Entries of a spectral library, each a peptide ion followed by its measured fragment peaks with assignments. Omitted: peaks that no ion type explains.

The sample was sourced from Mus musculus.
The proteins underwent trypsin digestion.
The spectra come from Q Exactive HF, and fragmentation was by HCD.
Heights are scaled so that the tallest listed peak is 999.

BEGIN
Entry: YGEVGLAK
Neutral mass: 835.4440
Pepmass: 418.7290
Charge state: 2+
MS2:
[129.102,113] = y_1-H2O,
[130.086,67] = y_1-NH3,
[136.075,999] = imm. Y,
[147.112,109] = y_1,
[171.112,16] = internal GL,
[187.071,27] = internal GE,
[193.096,98] = a_2,
[200.139,23] = y_2-H2O,
[201.124,38] = y_2-NH3,
[218.149,127] = y_2,
[221.091,225] = b_2,
[270.179,14] = internal VGL,
[286.138,11] = internal GEV,
[331.232,17] = y_3,
[343.160,17] = internal GEVG,
[350.132,37] = b_3,
[388.255,69] = y_4,
[598.352,17] = y_6-H2O,
[616.363,34] = y_6,
[673.382,229] = y_7
END
Posterior probability: 99%

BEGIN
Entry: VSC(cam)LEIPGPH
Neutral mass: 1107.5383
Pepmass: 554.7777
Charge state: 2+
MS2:
[133.043,201] = imm. C(cam),
[156.076,505] = y_1,
[159.112,140] = a_2,
[169.097,50] = b_2-H2O,
[187.107,90] = b_2,
[235.117,70] = y_2-H2O,
[252.133,45] = internal PGP,
[253.129,193] = y_2,
[310.150,107] = y_3,
[329.126,146] = b_3-H2O,
[347.135,52] = b_3,
[361.150,40] = internal SC(cam)L,
[389.193,49] = y_4-H2O,
[403.166,107] = internal C(cam)LE,
[407.202,999] = y_4,
[452.721,38] = y_8-H2O++,
[490.195,46] = internal SC(cam)LE,
[520.288,132] = y_5,
[631.316,52] = y_6-H2O,
[649.329,93] = y_6,
[762.416,119] = y_7,
[922.439,56] = y_8
END
Posterior probability: 99%

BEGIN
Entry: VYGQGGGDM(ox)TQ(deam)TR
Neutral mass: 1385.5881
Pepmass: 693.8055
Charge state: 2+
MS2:
[136.076,951] = imm. Y,
[175.119,289] = y_1,
[235.144,999] = a_2,
[263.138,432] = b_2,
[276.166,190] = y_2,
[320.159,118] = b_3,
[506.258,92] = y_4,
[525.219,85] = y_10-H2O++,
[525.714,44] = y_10-NH3++,
[545.226,48] = b_6-NH3,
[554.217,77] = y_11-NH3++,
[589.291,79] = y_5-CH4SO,
[653.287,142] = y_5,
[825.352,59] = y_7,
[875.382,278] = y_9-CH4SO,
[882.359,129] = y_8,
[939.386,438] = y_9,
[1107.429,60] = y_11-NH3,
[1124.460,298] = y_11,
[1223.519,58] = y_12-CH4SO
END
Posterior probability: 98%

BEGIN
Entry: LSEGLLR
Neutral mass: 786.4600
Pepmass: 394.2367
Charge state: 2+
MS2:
[158.092,118] = y_1-NH3,
[173.128,414] = a_2,
[175.118,637] = y_1,
[183.112,181] = b_2-H2O,
[201.123,702] = b_2,
[271.174,86] = y_2-NH3,
[288.201,181] = y_2,
[458.307,472] = y_4,
[569.338,82] = y_5-H2O,
[587.350,600] = y_5,
[674.382,999] = y_6
END
Posterior probability: 98%

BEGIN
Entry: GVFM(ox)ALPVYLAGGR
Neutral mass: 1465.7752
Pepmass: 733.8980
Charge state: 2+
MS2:
[120.081,235] = imm. F,
[129.102,56] = a_2,
[136.075,37] = imm. Y,
[157.096,23] = b_2,
[157.133,22] = internal AL-CO,
[158.092,12] = y_1-NH3,
[169.133,20] = internal PV-CO,
[175.119,81] = y_1,
[185.128,25] = internal AL,
[191.084,13] = internal M(ox)A-CO,
[197.128,24] = internal PV,
[219.079,56] = internal M(ox)A,
[289.160,47] = y_3,
[295.111,147] = internal FM(ox),
[304.165,110] = b_3,
[332.162,53] = internal M(ox)AL,
[360.197,79] = y_4,
[366.147,221] = internal FM(ox)A,
[458.239,86] = b_5-CH4SO,
[473.281,66] = y_5,
[479.233,34] = internal FM(ox)AL,
[494.243,56] = a_5,
[522.236,68] = b_5,
[571.323,99] = b_6-CH4SO,
[607.328,42] = a_6,
[635.322,18] = b_6,
[636.343,59] = y_6,
[701.896,15] = p-CH4SO++,
[815.437,27] = y_8-NH3,
[832.466,999] = y_8,
[945.550,151] = y_9,
[1016.587,180] = y_10,
[1163.633,28] = y_11
END
Posterior probability: 99%